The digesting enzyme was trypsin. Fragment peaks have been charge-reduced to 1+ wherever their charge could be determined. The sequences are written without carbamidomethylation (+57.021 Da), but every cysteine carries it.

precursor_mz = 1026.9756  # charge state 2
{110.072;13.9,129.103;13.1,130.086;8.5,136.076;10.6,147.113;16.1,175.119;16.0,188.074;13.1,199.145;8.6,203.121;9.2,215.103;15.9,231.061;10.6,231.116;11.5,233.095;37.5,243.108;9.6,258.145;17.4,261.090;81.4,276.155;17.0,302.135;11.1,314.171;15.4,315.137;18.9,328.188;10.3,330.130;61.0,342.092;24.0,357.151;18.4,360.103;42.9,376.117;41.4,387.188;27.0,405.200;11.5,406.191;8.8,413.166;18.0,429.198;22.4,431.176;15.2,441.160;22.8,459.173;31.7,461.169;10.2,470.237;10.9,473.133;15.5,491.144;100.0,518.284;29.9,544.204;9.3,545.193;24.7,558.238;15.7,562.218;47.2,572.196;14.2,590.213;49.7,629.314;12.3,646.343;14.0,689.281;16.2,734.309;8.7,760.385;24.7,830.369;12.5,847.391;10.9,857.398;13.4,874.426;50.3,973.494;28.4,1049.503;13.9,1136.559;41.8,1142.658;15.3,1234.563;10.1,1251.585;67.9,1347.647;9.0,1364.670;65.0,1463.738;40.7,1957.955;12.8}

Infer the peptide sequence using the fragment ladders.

The neutral mass is 2051.937 Da for the 2+ precursor at m/z 1026.9756.

From a start of water plus a proton (19.018), the y ions read from the C-terminal end:
y1 147.113: +128.095 = K
y2 276.155: +129.042 = E
y3 405.200: +129.045 = E
y4 518.284: +113.084 = L/I
y5 646.343: +128.059 = Q
y6 760.385: +114.042 = N
y7 874.426: +114.041 = N
y8 973.494: +99.068 = V
y9 1136.559: +163.065 = Y
y10 1251.585: +115.026 = D
y11 1364.670: +113.085 = L/I
y12 1463.738: +99.068 = V
Mass difference, last y ion to MH+: 589.21 = a gap that this step does not resolve

Start at 1.007 (a proton) and follow the b series from the N-terminus:
b2 261.090: +260.083 = a gap (could be E + M, in either order)
b3 376.117: +115.027 = D
b4 491.144: +115.027 = D
b5 590.213: +99.069 = V
b6 689.281: +99.068 = V

Together the steps give <260.083>DDVVLDYVNNQLEEK, with each open stretch written as its mass. L = Leu or Ile.

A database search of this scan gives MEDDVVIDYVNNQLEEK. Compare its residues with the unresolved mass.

260.083 Da is ME, whose residues add up to 260.083.
Calculated mass 2051.936 Da; observed 2051.937 Da.

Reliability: near certain, 99%
Ion assignments: 147.113 = y1, 276.155 = y2, 405.200 = y3, 518.284 = y4, 646.343 = y5, 760.385 = y6, 874.426 = y7, 973.494 = y8, 1136.559 = y9, 1251.585 = y10, 1364.670 = y11, 1463.738 = y12, 261.090 = b2, 376.117 = b3, 491.144 = b4, 590.213 = b5, 689.281 = b6, 129.103 = y1-18, 130.086 = y1-17, 258.145 = y2-18, 387.188 = y3-18, 629.314 = y5-17, 857.398 = y7-17, 1234.563 = y10-17, 1347.647 = y11-17, 473.133 = b4-18, 572.196 = b5-18, 233.095 = a2, 562.218 = a5, 199.145 = internal VV, 215.103 = internal DV, 231.061 = internal DD, 243.108 = internal NQ, 314.171 = internal DVV, 328.188 = internal VID, 330.130 = internal DDV, 342.092 = internal EDD-18, 357.151 = internal NNQ, 360.103 = internal EDD, 429.198 = internal DDVV, 459.173 = internal EDDV, 470.237 = internal NNQL, 136.076 = imm(Y)